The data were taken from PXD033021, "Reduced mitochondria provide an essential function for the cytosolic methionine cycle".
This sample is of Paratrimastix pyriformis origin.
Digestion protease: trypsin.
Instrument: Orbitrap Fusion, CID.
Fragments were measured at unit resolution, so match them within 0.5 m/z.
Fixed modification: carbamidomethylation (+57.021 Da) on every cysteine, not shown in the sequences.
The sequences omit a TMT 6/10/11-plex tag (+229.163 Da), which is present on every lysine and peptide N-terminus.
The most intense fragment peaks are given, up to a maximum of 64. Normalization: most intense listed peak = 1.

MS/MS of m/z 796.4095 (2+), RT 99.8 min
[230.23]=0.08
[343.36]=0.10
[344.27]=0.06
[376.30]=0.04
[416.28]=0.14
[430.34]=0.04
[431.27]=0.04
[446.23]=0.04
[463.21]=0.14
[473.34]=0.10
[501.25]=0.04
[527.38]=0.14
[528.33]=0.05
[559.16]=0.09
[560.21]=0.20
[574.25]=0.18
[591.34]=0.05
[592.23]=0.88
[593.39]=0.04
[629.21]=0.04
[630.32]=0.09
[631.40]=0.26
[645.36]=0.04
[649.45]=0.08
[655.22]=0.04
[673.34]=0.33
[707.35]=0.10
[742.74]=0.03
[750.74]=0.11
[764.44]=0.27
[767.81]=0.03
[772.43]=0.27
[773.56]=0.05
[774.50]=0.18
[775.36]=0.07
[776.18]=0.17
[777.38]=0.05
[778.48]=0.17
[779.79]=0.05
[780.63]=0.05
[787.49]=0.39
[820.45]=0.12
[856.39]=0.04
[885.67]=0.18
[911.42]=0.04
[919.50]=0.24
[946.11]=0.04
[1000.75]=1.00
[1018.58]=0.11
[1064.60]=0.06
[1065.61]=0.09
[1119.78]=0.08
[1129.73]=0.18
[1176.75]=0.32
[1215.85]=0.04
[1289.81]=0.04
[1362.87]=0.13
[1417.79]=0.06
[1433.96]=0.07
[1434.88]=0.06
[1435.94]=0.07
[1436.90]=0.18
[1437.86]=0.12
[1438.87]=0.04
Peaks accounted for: {"b1": 416.28, "y3-NH3": 446.23, "y3": 463.21, "b2": 473.34, "y9++": 560.21, "b3 or y4-H2O": 574.25, "y4": 592.23, "y4 13C": 593.39, "a4": 645.36, "b4": 673.34, "y5": 707.35, "b5": 772.43, "b5 13C": 773.56, "precursor-H2O++": 787.49, "y6": 820.45, "b6": 885.67, "y7": 919.50, "b7": 1000.75, "y8": 1018.58, "y9": 1119.78, "b8": 1129.73, "y10": 1176.75, "b9": 1289.81, "b10": 1417.79}
Leading candidate: WGTVVLDECQR - firm
Mods: only the fixed ones
Elemental formula: C66[13C]4H111N18[15N]O21S
Calculated monoisotopic mass: 1590.8027 Da
Error: +1.1 ppm
Backbone bonds with an ion: 10 of 10
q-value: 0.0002
Protein: SWI/SNF chromatin-remodeling complex subunit snf22 (PAPYR_3958, A0ABQ8UT29)
Protein positions: 668-678
Order not fixed by the main ion series: none